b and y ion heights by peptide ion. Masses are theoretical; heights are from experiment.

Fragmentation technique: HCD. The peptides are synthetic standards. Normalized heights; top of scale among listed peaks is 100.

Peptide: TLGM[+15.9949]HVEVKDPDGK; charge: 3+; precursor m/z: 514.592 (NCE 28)
• 147.1128=4 (y1)
• 204.1343=25 (y2)
• 215.1390=18 (b2)
• 272.1605=2 (b3)
• 379.7058=8 (y7 2+)
• 416.2140=32 (y4)
• 493.7613=2 (y9 2+)
• 531.2409=6 (y5)
• 556.2548=1 (b5)
• 562.2908=10 (y10 2+)
• 563.7817=14 (b10 2+)
• 635.8085=3 (y11 2+)
• 655.3232=8 (b6)
• 659.3359=4 (y6)
• 664.3192=100 (y12 2+)
• 669.8215=18 (b12 2+)
• 720.8612=11 (y13 2+)
• 758.4043=6 (y7)
• 784.3658=5 (b7)
• 883.4342=2 (b8)
• 887.4469=7 (y8)
• 986.5153=3 (y9)

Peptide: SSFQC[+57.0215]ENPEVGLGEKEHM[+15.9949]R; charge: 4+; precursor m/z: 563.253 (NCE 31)
• 175.0713=18 (b2)
• 175.1190=9 (y1)
• 322.1397=7 (b3)
• 339.1712=10 (y8 3+)
• 358.1783=2 (y9 3+)
• 358.6790=3 (y5 2+)
• 391.2011=2 (y10 3+)
• 423.2003=3 (y6 2+)
• 450.1983=16 (b4)
• 451.7111=23 (y7 2+)
• 459.2133=9 (y3)
• 466.5663=71 (y12 3+)
• 508.2531=15 (y8 2+)
• 536.7639=89 (y9 2+)
• 586.2980=100 (y10 2+)
• 588.2559=11 (y4)
• 600.9383=2 (y15 3+)
• 610.2290=8 (b5)
• 650.8193=26 (y11 2+)
• 699.3457=91 (y12 2+)
• 716.3508=9 (y5)
• 739.2715=7 (b6)
• 756.3672=11 (y13 2+)
• 820.8885=4 (y14 2+)
• 853.3145=16 (b7)
• 900.9038=6 (y15 2+)
• 902.4149=20 (y7)
• 1015.4990=3 (y8)
• 1072.5204=6 (y9)
• 1079.4098=3 (b9)
• 1171.5889=2 (y10)

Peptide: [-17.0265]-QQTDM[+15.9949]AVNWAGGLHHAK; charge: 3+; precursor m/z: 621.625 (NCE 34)
• 147.1128=36 (y1)
• 218.1499=15 (y2)
• 240.0979=66 (b2)
• 246.6375=4 (y4 2+)
• 331.6903=4 (y6 2+)
• 341.1456=12 (b3)
• 355.2088=35 (y3)
• 360.2010=16 (y7 2+)
• 395.7196=12 (y8 2+)
• 456.1725=29 (b4)
• 488.7592=11 (y9 2+)
• 492.2677=20 (y4)
• 545.7807=16 (y10 2+)
• 595.3149=14 (y11 2+)
• 603.2079=23 (b5)
• 605.3518=5 (y5)
• 630.8334=10 (y12 2+)
• 662.3733=14 (y6)
• 674.2450=12 (b6)
• 704.3511=9 (y13 2+)
• 719.3947=100 (y7)
• 761.8646=5 (y14 2+)
• 773.3134=4 (b7)
• 790.4318=64 (y8)
• 823.3624=6 (b15 2+)
• 976.5112=21 (y9)
• 1090.5541=26 (y10)
• 1189.6226=7 (y11)
• 1260.6597=3 (y12)

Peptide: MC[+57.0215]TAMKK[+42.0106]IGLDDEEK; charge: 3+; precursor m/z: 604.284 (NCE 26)
• 147.1128=10 (y1)
• 276.1554=6 (y2)
• 292.0784=29 (b2)
• 393.1261=2 (b3)
• 405.1980=2 (y3)
• 447.2057=7 (b7 2+)
• 464.1632=5 (b4)
• 503.7478=4 (b8 2+)
• 520.2249=8 (y4)
• 532.2585=2 (b9 2+)
• 608.8246=9 (y10 2+)
• 635.2519=13 (y5)
• 674.3448=19 (y11 2+)
• 709.8634=23 (y12 2+)
• 748.3359=11 (y6)
• 760.3873=100 (y13 2+)
• 805.3574=50 (y7)
• 840.4026=55 (y14 2+)
• 893.4042=6 (b7)
• 918.4415=17 (y8)
• 1088.5470=7 (y9)

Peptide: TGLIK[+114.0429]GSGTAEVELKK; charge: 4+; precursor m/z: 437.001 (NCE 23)
• 147.1128=7 (y1)
• 159.0764=25 (b2)
• 194.6496=2 (y3 2+)
• 259.1708=1 (y4 2+)
• 272.1605=48 (b3)
• 275.2078=4 (y2)
• 306.5149=1 (y8 3+)
• 308.7050=13 (y5 2+)
• 314.1949=16 (b5 2+)
• 354.5327=4 (y10 3+)
• 373.2263=3 (y6 2+)
• 373.5399=1 (y11 3+)
• 385.2445=21 (b4)
• 388.2918=7 (y3)
• 408.7449=28 (y7 2+)
• 414.7323=1 (b8 2+)
• 454.2525=69 (y12 3+)
• 459.2687=9 (y8 2+)
• 487.7795=44 (y9 2+)
• 491.9472=57 (y13 3+)
• 517.3344=18 (y4)
• 529.6419=53 (y14 3+)
• 531.2955=28 (y10 2+)
• 548.6490=28 (y15 3+)
• 559.8062=100 (y11 2+)
• 565.2960=4 (b11 2+)
• 616.4028=16 (y5)
• 627.3824=3 (b5)
• 680.8752=14 (y12 2+)
• 684.4039=3 (b6)
• 737.4172=7 (y13 2+)
• 745.4454=10 (y6)
• 771.4359=2 (b7)
• 816.4825=9 (y7)
• 974.5517=2 (y9)

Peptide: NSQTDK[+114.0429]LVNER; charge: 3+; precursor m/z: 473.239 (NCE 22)
• 175.1190=5 (y1)
• 202.0822=17 (b2)
• 209.6059=1 (y3 2+)
• 259.1401=9 (y4 2+)
• 304.1616=7 (y2)
• 315.6821=6 (y5 2+)
• 330.1408=6 (b3)
• 394.6803=4 (b6 2+)
• 418.2045=92 (y3)
• 431.1885=5 (b4)
• 436.7511=17 (y6 2+)
• 451.2223=5 (b7 2+)
• 494.2645=8 (y7 2+)
• 500.7565=3 (b8 2+)
• 517.2729=100 (y4)
• 544.7884=38 (y8 2+)
• 546.2155=6 (b5)
• 608.8177=22 (y9 2+)
• 630.3569=38 (y5)
• 652.3337=39 (y10 2+)
• 788.3533=8 (b6)
• 872.4948=2 (y6)
• 901.4374=13 (b7)
• 987.5218=2 (y7)
• 1088.5695=2 (y8)

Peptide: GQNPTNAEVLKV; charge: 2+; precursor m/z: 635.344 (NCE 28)
• 118.0863=1 (y1)
• 186.0873=68 (b2)
• 246.1812=26 (y2)
• 300.1302=23 (b3)
• 359.2653=12 (y3)
• 458.3337=8 (y4)
• 485.7820=22 (y9 2+)
• 498.2307=2 (b5)
• 542.8035=27 (y10 2+)
• 587.3763=6 (y5)
• 658.4134=7 (y6)
• 772.4564=9 (y7)
• 873.5040=11 (y8)
• 911.4218=3 (b9)
• 970.5568=100 (y9)
• 1024.5059=4 (b10)
• 1084.5997=49 (y10)

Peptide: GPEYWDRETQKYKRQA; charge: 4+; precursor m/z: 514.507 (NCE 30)
• 155.0815=18 (b2)
• 284.1241=8 (b3)
• 333.1901=3 (y5 2+)
• 374.2146=2 (y3)
• 397.2376=2 (y6 2+)
• 436.5775=5 (y10 3+)
• 474.9198=6 (y11 3+)
• 502.3096=7 (y4)
• 511.7907=3 (y8 2+)
• 536.9462=21 (y12 3+)
• 576.3120=2 (y9 2+)
• 591.3007=57 (y13 3+)
• 613.3042=1 (b14 3+)
• 634.3149=100 (y14 3+)
• 654.3625=3 (y10 2+)
• 665.3729=9 (y5)
• 666.6658=7 (y15 3+)
• 711.8760=2 (y11 2+)
• 793.4679=3 (y6)
• 804.9157=6 (y12 2+)

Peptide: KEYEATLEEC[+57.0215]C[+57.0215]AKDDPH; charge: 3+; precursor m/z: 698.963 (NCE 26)
• 156.0768=28 (y1)
• 253.1295=77 (y2)
• 258.1448=2 (b2)
• 368.1565=1 (y3)
• 421.2082=2 (b3)
• 483.1834=1 (y4)
• 501.6920=2 (y8 2+)
• 550.2507=2 (b4)
• 611.2784=2 (y5)
• 621.2878=3 (b5)
• 687.2767=2 (y11 2+)
• 722.3356=2 (b6)
• 737.8005=3 (y12 2+)
• 773.3190=3 (y13 2+)
• 835.4196=3 (b7)
• 842.3461=3 (y7)
• 864.3662=5 (b14 2+)
• 919.3720=9 (y15 2+)
• 921.8796=100 (b15 2+)
• 964.4622=3 (b8)
• 983.8933=4 (y16 2+)
• 1002.3768=2 (y8)
• 1093.5048=2 (b9)
• 1131.4193=2 (y9)
• 1484.6031=2 (b12)